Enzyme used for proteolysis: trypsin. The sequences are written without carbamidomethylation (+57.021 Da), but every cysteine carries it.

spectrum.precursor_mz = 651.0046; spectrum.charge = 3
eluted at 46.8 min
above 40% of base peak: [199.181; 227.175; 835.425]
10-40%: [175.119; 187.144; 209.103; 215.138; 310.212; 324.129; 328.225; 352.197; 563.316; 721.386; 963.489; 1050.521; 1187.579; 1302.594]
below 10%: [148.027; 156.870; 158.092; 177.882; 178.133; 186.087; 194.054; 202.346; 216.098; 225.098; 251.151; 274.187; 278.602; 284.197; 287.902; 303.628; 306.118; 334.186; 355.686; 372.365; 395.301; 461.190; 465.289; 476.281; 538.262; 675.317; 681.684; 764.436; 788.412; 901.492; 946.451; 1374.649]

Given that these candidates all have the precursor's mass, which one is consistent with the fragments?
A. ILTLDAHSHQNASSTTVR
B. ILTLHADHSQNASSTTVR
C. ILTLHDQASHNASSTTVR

Which one? B, ILTLHADHSQNASSTTVR.

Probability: 99%
Interpreted peaks:
  175.119 y1
  274.187 y2
  476.281 y4
  563.316 y5
  721.386 y7
  835.425 y8
  963.489 y9
  1050.521 y10
  1187.579 y11
  1302.594 y12
  227.175 b2
  328.225 b3
  764.436 b7
  901.492 b8
  158.092 y1-NH3
  352.197 y7-H2O++
  946.451 y9-NH3
  310.212 b3-H2O
  199.181 a2
  186.087 internal NA
  187.144 internal LT-CO
  209.103 internal HA
  215.138 internal LT
  216.098 internal SQ
  225.098 internal HS
  251.151 internal LH
  324.129 internal HAD
  461.190 internal HADH